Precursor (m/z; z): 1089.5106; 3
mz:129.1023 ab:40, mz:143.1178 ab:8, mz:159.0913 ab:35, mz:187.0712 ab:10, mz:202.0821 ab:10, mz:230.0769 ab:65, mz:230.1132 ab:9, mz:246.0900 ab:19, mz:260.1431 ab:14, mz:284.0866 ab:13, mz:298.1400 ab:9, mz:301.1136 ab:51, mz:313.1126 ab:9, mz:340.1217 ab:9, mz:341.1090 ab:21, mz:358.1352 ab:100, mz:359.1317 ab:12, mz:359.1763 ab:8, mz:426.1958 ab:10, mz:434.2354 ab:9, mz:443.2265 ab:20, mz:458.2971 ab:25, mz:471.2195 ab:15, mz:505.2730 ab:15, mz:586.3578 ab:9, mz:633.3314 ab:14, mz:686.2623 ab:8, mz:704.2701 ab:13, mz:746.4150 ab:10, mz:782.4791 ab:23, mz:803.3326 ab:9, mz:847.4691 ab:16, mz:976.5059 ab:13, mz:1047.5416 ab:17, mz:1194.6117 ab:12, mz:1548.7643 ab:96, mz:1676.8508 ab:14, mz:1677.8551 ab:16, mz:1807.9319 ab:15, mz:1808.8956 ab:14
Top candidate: NDAGIWSGEETEAVMKPEQFAETLQATTGR
Probability: 99%
PTMs: none; Calculated mass: 3265.5197 Da; Share of listed intensity explained: 71%; Bond coverage: 14 of 29; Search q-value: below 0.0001; Neutral mass: 3265.510 Da; Residues whose order the peaks leave open: N1-D2, W6-M15, P17-Q19, T27-R30
Ion assignments:
imm W: 159.0913
internal DA: 187.0712
a2: 202.0821
b2: 230.0769
internal MK: 260.1431
b3-NH3: 284.0866
b3: 301.1136
b4-H2O: 340.1217
b4-NH3: 341.1090
b4: 358.1352
y4: 434.2354
a5: 443.2265
b5: 471.2195
y5: 505.2730
y6: 633.3314
y7: 746.4150
y8: 847.4691
y9: 976.5059
y10: 1047.5416
y11: 1194.6117
y14: 1548.7643
y15: 1676.8508
y15 isotope: 1677.8551

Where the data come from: Species in the dataset: Candida albicans and Proteus mirabilis HI4320. The sample: strain: HI4320; medium: KBM cell culture medium; treatment: none (unconditioned medium); time: 5 h. The proteins were cleaved with trypsin. Data acquired on Q Exactive HF.